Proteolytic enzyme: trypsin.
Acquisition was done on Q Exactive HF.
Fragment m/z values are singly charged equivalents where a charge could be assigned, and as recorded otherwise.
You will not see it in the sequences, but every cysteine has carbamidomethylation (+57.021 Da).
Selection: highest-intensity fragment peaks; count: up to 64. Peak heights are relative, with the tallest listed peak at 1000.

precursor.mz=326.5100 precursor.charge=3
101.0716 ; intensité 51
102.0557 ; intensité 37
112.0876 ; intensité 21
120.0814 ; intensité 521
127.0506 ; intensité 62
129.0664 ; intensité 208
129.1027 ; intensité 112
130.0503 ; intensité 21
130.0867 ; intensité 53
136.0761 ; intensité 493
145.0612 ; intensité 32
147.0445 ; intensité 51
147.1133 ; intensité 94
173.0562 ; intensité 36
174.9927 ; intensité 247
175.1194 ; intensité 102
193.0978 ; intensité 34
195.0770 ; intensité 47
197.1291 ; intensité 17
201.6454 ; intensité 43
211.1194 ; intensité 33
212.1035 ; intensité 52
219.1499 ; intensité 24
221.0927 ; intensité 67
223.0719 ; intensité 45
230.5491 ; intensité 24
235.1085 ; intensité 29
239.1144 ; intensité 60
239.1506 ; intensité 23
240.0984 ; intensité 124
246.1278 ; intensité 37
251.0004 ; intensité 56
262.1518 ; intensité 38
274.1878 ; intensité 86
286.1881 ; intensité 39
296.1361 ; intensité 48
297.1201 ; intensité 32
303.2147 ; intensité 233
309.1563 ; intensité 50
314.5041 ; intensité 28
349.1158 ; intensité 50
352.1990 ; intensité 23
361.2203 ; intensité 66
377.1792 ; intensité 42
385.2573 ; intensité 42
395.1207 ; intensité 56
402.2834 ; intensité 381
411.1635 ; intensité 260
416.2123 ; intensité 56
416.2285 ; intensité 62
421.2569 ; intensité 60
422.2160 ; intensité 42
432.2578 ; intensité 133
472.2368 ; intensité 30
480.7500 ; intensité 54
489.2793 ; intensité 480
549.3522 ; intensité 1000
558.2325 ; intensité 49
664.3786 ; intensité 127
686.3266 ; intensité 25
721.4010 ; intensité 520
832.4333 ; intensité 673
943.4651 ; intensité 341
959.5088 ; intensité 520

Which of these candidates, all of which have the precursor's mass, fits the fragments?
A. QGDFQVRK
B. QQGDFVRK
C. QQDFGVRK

QQGDFVRK, option B.

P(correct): 99%
Explained peaks: 147.1133 [y(1) +K], 303.2147 [y(2) +R], 402.2834 [y(3) +V], 201.6454 [y(3)(2+)], 549.3522 [y(4) +F], 664.3786 [y(5) +D], 721.4010 [y(6) +G], 416.2123 [b(7)(2+)], 129.1027 [y(1)-H2O], 130.0867 [y(1)-NH3], 286.1881 [y(2)-NH3], 385.2573 [y(3)-NH3], 352.1990 [y(6)-H2O(2+)], 832.4333 [y(7)-NH3], 416.2285 [y(7)-H2O(2+)], 239.1144 [b(2)-H2O], 240.0984 [b(2)-NH3], 296.1361 [b(3)-H2O], 297.1201 [b(3)-NH3], 411.1635 [b(4)-H2O], 558.2325 [b(5)-H2O], 101.0716 [a(1)], 145.0612 [int. GD-CO], 173.0562 [int. GD], 112.0876 [imm. R-NH3], 120.0814 [imm. F]